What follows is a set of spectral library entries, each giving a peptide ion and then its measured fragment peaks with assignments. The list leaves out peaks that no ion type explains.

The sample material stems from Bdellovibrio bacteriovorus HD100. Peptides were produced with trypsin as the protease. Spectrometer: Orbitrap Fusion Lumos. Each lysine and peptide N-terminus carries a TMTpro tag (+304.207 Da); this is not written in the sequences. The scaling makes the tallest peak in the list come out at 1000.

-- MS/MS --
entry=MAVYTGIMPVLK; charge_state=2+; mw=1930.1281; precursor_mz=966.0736
     mass    Height       Ion
  305.214       252 cleaved tag
  408.259       180        a1
  436.254       515        b1
  451.319       869        y1
  507.291       703        b2
  564.403       500        y2
  578.364       132        a3
  606.359       673        b3
  760.524      1000        y4
  769.426       397        b4
  870.473       241        b5
  891.566       276        y5
  927.496       357        b6
 1012.573       193        a7
 1040.574       554        b7
 1061.667       192        y7
 1162.709        80        y8
 1163.721       109    y8 13C
 1171.616       238        b8
Probability: 99%

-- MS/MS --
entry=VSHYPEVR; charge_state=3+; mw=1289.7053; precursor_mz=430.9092
     mass    Height       Ion
  110.071       563 H immonium
  136.076       399 Y immonium
  175.119       142        y1
  225.098        25 internal-SH
  227.102       106 internal-PE
  250.645        65      y4++
  257.161        52    y2-NH3
  274.187       439        y2
  305.214        66 cleaved tag
  305.685        86  b3-H2O++
  314.691       165      b3++
  326.171        49 internal-PEV
  376.288       111        a1
  403.230        73        y3
  404.283       355        b1
  463.320        49        a2
  473.304       221    b2-H2O
  482.271        28    y4-H2O
  483.256       127    y4-NH3
  491.315       880        b2
  500.282      1000        y4
  600.379       131        a3
  610.363        84    b3-H2O
  628.374       234        b3
  646.320        23    y5-NH3
  663.346       317        y5
  800.405        23        y6
  887.435        87        y7
Probability: 99%

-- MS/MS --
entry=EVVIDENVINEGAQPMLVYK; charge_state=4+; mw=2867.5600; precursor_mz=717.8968
     mass    Height       Ion
  136.076        99 Y immonium
  229.100       149 internal-PM
  229.116        71 internal-ID
  244.093       137 internal-EN
  245.076       120 internal-DE
  342.184        86 internal-PML
  358.161        65 internal-IDE
  359.119       115 internal-DEN
  372.152        73 internal-NEGA
  434.258       106        b1
  451.320       547        y1
  533.326       338        b2
  614.383      1000        y2
  632.393       838        b3
  713.451       386        y3
  745.477       484        b4
  826.535       148        y4
  860.508       288        b5
  989.547       161        b6
 1054.627       221        y6
 1103.590       256        b7
 1202.657       183        b8
Probability: 99%